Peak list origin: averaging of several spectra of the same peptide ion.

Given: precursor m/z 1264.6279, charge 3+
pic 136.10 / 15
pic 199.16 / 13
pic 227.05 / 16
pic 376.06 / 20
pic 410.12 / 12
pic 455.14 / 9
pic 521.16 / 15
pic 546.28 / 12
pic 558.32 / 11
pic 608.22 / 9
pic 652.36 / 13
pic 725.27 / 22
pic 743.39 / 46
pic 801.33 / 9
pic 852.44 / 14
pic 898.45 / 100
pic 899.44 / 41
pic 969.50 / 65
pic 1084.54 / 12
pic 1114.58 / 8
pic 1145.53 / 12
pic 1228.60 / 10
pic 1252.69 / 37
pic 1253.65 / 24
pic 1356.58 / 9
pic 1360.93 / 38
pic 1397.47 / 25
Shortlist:
  EDMYMMSIAPENAPSKPEYLEIGIIAGVPVSINGR (confidence 0.60)
  another sequence or form (confidence 0.40)
Annotation: 136.10 (Imm-Y), 227.05 (b2-H2O), 376.06 (b3), 521.16 (b4-H2O), 546.28 (y5), 725.27 (y7-NH3), 801.33 (b6), 898.45 (y9), 899.44 (y9 iso1), 969.50 (y10), 1252.69 (y13), 1253.65 (y13 iso1), 1360.93 (y26^2+)

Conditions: Species: Zea mays. Ions fragmented via HCD. MS2 resolution: low (0.5 m/z tolerance).